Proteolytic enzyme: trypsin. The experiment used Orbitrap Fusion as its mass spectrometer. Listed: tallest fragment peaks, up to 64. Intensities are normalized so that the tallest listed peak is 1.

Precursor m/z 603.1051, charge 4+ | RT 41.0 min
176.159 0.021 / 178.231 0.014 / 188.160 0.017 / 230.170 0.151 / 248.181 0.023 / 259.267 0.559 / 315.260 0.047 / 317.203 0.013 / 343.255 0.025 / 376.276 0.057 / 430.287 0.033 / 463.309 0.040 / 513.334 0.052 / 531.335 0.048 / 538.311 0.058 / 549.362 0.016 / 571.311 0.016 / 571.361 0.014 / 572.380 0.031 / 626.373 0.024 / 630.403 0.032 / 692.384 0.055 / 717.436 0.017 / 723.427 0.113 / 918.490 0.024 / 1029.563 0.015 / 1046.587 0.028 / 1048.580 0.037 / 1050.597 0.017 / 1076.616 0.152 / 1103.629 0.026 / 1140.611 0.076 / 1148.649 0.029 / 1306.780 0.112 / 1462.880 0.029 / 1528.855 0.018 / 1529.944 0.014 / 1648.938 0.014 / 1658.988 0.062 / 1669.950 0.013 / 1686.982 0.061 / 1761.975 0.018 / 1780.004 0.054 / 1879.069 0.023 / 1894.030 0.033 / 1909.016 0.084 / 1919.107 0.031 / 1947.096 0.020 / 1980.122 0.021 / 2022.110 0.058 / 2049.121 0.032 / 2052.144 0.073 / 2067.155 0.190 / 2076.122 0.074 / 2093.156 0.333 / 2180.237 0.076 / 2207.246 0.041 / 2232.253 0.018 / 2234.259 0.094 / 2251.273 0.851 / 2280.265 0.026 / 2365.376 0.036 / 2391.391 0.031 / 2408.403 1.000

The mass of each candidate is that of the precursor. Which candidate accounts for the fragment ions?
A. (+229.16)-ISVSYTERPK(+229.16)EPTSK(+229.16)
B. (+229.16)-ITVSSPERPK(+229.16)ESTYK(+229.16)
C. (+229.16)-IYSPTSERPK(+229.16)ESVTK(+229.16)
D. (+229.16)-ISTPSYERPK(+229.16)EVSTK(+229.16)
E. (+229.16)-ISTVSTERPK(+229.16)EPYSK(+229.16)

The answer is E. Ion types: b and y; matched: 7 for A, 6 for B, 3 for C, 7 for D and 18 for E.

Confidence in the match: 99%
Fragment ions: 2067.155 (y14); 230.170 (intact tag); 723.427 (y4); 1306.780 (y7); 1658.988 (a11); 1686.982 (b11); 376.276 (y1); 1780.004 (y11); 531.335 (b3); 315.260 (a1); 463.309 (y2); 430.287 (b2); 630.403 (b4); 1919.107 (a13); 1462.880 (y8); 1103.629 (b8); 343.255 (b1); 626.373 (y3); 1879.069 (y12); 1980.122 (y13); 1947.096 (b13); 717.436 (b5); 1669.950 (b11-NH3)